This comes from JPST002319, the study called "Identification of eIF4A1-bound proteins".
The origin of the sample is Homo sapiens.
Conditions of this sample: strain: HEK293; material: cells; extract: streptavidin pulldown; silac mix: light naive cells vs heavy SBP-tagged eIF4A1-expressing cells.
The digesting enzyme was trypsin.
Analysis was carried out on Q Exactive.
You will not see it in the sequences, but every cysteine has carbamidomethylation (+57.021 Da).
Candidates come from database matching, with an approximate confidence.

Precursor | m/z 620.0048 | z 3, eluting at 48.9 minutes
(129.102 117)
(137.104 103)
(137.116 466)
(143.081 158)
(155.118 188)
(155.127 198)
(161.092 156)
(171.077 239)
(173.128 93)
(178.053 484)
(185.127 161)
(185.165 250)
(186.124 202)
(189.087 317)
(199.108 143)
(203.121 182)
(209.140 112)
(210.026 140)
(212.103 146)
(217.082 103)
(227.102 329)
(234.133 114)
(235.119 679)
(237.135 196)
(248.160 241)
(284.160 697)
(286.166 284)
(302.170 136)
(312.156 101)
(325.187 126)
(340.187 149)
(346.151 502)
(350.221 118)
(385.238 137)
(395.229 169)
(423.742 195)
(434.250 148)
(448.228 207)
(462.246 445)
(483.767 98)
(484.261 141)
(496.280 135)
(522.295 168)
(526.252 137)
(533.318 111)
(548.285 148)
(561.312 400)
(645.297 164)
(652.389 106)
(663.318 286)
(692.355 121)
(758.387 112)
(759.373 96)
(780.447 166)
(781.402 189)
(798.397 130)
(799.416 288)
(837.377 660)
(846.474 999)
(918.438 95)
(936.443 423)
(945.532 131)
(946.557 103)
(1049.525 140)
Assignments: y1-H2O = 137.116, y1 = 155.127, b2 = 235.119, y2 = 286.166, internal-PNL = 325.187, internal-PEL = 340.187, b3-H2O = 346.151, internal-LHV = 350.221, y3 = 385.238, y7(2+) = 423.742, b8-H2O(2+) = 448.228, internal-PNLH = 462.246, y4 = 522.295, internal-PELAD = 526.252, b5 = 548.285, internal-PNLHV = 561.312, b6-H2O = 645.297, b6 = 663.318, internal-PNLHVM = 692.355, b7-H2O = 781.402, b7 = 799.416, y7 = 846.474, y8 = 945.532
Proposed sequence: HPELADK(+8.01)NVPNLHVMK(+8.01), firm, 99%
Chemical formula: C69[13C]12H132N20[15N]4O23S | Matched intensity: 45% | Bonds covered: 10 of 15 | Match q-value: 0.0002 | Measured neutral mass: 1856.993 Da